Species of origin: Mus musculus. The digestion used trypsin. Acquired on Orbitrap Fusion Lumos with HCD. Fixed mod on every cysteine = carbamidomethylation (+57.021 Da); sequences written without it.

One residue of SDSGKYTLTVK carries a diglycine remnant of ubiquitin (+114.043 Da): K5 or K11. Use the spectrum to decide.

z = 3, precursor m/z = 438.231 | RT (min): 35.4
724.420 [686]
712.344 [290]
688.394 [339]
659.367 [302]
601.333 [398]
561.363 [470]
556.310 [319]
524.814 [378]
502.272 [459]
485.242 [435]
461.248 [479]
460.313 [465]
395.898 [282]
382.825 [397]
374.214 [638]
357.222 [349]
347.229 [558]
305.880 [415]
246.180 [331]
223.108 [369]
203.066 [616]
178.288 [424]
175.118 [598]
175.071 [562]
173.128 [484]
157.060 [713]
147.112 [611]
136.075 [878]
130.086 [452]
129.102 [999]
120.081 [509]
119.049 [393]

Site assignment: K5 (SDSGK(gg)YTLTVK). When tested against y1 at 147.112, y3 at 347.229 and y6 at 724.420, the placement at K5 holds and the placement at K11 does not.

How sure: 99%
Ion assignments:
147.11	y1 +K
246.18	y2 +V
347.23	y3 +T
460.31	y4 +L
561.36	y5 +T
724.42	y6 +Y
203.07	b2 +SD
129.10	y1-H2O
130.09	y1-NH3
175.07	a2
136.08	immonium Y